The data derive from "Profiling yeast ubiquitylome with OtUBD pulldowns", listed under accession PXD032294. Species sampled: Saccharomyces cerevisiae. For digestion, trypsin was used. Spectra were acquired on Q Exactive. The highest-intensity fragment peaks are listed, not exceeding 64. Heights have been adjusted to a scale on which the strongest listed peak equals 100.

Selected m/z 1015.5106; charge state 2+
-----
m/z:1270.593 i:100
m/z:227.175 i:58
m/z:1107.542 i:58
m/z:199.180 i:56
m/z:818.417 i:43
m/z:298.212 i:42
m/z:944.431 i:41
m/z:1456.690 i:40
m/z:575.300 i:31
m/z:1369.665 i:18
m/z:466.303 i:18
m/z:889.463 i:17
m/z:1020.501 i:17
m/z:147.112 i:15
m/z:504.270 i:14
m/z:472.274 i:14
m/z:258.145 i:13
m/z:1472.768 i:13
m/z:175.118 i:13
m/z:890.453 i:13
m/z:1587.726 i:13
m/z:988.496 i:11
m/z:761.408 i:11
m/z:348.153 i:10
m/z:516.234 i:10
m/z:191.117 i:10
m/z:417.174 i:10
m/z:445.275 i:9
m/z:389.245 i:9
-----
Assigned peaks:
m/z 147.112: y1
m/z 389.245: y3
m/z 504.270: y4
m/z 575.300: y5
m/z 761.408: y7
m/z 818.417: y8
m/z 889.463: y9
m/z 1020.501: y10
m/z 1107.542: y11
m/z 1270.593: y12
m/z 1369.665: y13
m/z 1456.690: y14
m/z 227.175: b2
m/z 298.212: b3
m/z 445.275: b4
m/z 258.145: y2-18
m/z 199.180: a2
m/z 348.153: int. AFE
Candidate sequences:
  LIAFESVYSMAGSVADIEK, probability 0.99
Theoretical neutral mass: 2029.0078 Da; Cleavages seen: 15 of 18; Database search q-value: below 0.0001; Neutral mass: 2029.007 Da; Stretches of unproven order: S13-V14, I17-E18